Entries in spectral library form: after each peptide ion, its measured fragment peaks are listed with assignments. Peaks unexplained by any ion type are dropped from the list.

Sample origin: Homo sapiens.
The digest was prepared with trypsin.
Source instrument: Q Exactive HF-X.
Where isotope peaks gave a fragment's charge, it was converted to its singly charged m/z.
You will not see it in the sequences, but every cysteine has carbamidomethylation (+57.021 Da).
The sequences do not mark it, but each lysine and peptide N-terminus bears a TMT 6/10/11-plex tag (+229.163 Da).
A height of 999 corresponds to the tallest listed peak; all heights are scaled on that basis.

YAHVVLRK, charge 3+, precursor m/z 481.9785
110.071 440 H immonium
112.087 35 R-NH3 immonium
136.076 82 Y immonium
209.104 54 internal-AH
230.171 999 tag ion
308.172 35 internal-AHV
365.239 50 a1
376.276 294 y1
393.234 97 b1
436.276 36 a2
464.272 267 b2
515.351 61 y2-NH3
573.336 198 a3
601.331 608 b3
628.436 133 y3-NH3
672.404 36 a4
700.399 151 b4
727.505 131 y4-NH3
744.531 26 y4
799.467 56 b5
826.577 34 y5-NH3
843.600 37 y5
980.659 59 y6
1051.695 94 y7
1443.922 463 precursor
Assignment confidence: very strong, 99%

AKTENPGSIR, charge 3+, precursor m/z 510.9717
102.055 106 E immonium
112.087 82 R-NH3 immonium
158.093 148 y1-NH3
175.120 661 y1
230.171 780 tag ion
271.175 55 y2-NH3
301.208 48 b1
444.782 65 b4++
529.311 99 y5
643.354 50 y6
873.447 44 y8
974.606 80 a5
1002.602 371 b5
1156.676 181 b7
1215.713 86 a8
1225.689 134 b8-H2O
1230.697 45 y9
1243.709 102 b8
1530.902 999 precursor
Assignment confidence: very strong, 99%

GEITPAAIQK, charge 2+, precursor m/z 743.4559
230.171 974 tag ion
240.135 69 internal-PAA
287.192 67 b1
376.277 330 y1
388.240 129 a2
416.235 449 b2
501.324 127 a3
504.335 222 y2
529.319 257 b3
602.372 67 a4
612.356 38 b4-H2O
617.420 100 y3
630.367 305 b4
688.457 93 y4
759.495 31 y5
770.464 29 a6
798.459 96 b6
841.500 29 a7
856.548 344 y6
869.495 174 b7
957.596 90 y7
982.581 72 b8
1070.682 33 y8
1110.639 46 b9
1485.909 999 precursor
Assignment confidence: very strong, 99%